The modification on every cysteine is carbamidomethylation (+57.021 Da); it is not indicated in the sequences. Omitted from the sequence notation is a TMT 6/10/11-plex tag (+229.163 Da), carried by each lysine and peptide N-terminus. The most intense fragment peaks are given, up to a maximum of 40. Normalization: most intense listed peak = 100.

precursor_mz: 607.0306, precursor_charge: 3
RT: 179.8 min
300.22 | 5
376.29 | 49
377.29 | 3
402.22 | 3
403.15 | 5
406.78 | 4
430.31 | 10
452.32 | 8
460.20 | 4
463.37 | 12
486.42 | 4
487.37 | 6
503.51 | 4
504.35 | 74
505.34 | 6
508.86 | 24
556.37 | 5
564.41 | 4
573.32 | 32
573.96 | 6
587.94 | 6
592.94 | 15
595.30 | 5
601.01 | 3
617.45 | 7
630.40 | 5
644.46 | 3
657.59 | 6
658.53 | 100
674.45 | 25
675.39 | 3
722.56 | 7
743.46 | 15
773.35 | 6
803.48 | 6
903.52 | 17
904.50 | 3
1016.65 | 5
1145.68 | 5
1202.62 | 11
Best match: SISLLCLEGLQK
Confidence in the match: 99%
Next best: none
Modifications: only the fixed ones | Formula: C75[13C]8H145N17[15N]2O23S | Theoretical neutral mass: 1818.0691 Da | Share of listed intensity explained: 86% | Bonds covered: 9 of 11 | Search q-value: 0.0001 | Protein: Fanconi anemia group I protein (FANCI, Q9NVI1) | Protein positions: 903-914 | Neutral mass: 1818.070 Da | Order not fixed by the main ion series: S1-I2, S3-L4
Ion assignments: y1 (376.29); y2 (504.35); y3 (617.45); y4 (674.45); y5 (803.48); y8++ (595.30); b2 (430.31); b4 (630.40); b5 (743.46); b6 (903.52); b6++ (452.32); b7 (1016.65); b7++ (508.86); b8 (1145.68); b8++ (573.32); b9 (1202.62); b10++ (658.53); b11++ (722.56); y2-H2O (486.42); y2-NH3 (487.37); b8-H2O++ (564.41); b9-H2O++ (592.94); y1 13C (377.29); y2 13C (505.34); y4 13C (675.39); b6 13C (904.50)

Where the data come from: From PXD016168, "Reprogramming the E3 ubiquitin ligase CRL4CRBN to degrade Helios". The sample was sourced from Homo sapiens. Conditions of this sample: run type: fraction series; strain: Jurkat; material: cells; health: T-cell acute lymphoblastic leukemia cell line; time: 4 hours; tmt channels: vehicle (DMSO) x3, ALV1 1 µM, ALV2 1 µM; fraction: 3. For digestion, trypsin was used. The spectra come from Orbitrap Fusion Lumos, and fragmentation was by CID. Fragment tolerance: 0.5 m/z.